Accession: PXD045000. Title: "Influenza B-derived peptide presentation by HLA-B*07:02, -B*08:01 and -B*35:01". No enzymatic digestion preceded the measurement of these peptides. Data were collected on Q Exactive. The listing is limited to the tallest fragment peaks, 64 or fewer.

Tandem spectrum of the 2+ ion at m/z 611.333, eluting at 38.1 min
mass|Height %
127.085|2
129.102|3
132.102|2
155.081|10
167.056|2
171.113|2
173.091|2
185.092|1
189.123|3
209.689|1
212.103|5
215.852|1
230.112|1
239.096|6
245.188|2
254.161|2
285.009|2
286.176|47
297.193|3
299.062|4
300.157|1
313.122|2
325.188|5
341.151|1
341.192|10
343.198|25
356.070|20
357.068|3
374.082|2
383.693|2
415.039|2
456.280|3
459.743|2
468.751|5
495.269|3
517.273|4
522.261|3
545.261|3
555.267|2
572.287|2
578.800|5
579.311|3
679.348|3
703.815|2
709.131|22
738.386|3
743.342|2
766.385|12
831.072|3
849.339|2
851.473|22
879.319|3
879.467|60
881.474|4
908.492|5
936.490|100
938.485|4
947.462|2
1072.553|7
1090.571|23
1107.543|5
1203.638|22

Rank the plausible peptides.
SPRPGPSSLGPGL (very high)

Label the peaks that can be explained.
int(PG-CO) at 127.085; y1 at 132.102; int(PG) at 155.081; y2-H2O at 171.113; b2 at 185.092; y2 at 189.123; int(GPG) at 212.103; int(PR) at 254.161; y3 at 286.176; y4-H2O at 325.188; b3 at 341.192; y4 at 343.198; b8^2 at 383.693; y5 at 456.280; b10-H2O^2 at 459.743; b10^2 at 468.751; b5 at 495.269; b11^2 at 517.273; b7 at 679.348; a8 at 738.386; b8 at 766.385; a9 at 851.473; b9 at 879.467; y10 at 881.474; a10 at 908.492; b10 at 936.490; b12-H2O at 1072.553; b12 at 1090.571

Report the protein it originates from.
3'-5' exoribonuclease HELZ2 (HELZ2, Q9BYK8), residues 2268 to 2280.

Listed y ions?
y1, y2, y3, y4, y5 and y10.